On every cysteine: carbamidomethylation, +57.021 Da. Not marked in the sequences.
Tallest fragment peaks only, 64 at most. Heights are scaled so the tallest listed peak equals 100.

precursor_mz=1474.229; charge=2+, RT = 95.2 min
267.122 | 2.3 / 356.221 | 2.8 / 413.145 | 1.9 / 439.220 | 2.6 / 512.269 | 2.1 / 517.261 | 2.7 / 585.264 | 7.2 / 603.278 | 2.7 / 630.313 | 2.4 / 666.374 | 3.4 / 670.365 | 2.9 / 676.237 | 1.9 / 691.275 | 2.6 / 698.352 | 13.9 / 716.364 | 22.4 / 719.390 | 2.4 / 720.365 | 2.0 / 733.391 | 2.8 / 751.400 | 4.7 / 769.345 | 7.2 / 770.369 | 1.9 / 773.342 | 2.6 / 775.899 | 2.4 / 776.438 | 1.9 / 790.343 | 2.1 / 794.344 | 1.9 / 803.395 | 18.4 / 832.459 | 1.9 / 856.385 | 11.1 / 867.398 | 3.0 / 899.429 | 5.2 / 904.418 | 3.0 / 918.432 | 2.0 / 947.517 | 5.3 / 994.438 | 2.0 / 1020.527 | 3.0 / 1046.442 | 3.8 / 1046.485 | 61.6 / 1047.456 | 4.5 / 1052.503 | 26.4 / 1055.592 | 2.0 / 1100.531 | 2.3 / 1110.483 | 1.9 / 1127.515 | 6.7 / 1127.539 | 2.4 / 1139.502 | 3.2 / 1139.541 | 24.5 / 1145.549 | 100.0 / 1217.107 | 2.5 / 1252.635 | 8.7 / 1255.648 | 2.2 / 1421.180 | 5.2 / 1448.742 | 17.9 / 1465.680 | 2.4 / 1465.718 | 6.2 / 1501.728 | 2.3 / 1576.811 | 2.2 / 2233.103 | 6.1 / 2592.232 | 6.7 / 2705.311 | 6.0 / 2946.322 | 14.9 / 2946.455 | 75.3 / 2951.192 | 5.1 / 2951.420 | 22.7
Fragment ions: 1145.549: b(10), 1046.485: b(9), 1052.503: y(9), 1139.541: y(10), 716.364: b(6), 803.395: b(7), 1448.742: y(13), 698.352: b(6)-H2O, 856.385: y(7), 1252.635: y(11), 585.264: b(5)-H2O, 769.345: y(6), 2592.232: y(23), 1465.718: prec-NH3 2+, 2705.311: y(24), 899.429: b(8)-H2O, 356.221: b(3), 603.278: b(5), 439.220: y(3), 1127.539: b(10)-H2O, 1576.811: y(14)
Call: (+42.01)-SLICSLSNEVPEQPVLSPVSGCIYEK 99%
Modifications: acetylation on the N-terminus | Chemical formula: C128H207N31O44S2 | Monoisotopic mass: 2946.4355 Da | Matched intensity: 61% | Bond coverage: 15 of 25 | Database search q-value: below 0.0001 | Order not fixed by the main ion series: S1-L2, C4-S5, N8-E9, P11-E12, P14-V15, P18-V19, G21-I23, Y24-K26

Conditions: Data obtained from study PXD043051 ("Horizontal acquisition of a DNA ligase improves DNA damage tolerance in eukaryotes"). The sample comes from Adineta vaga. Sample details: material: whole animal soluble protein extract. Digestion protease: trypsin. Data acquired on timsTOF Pro.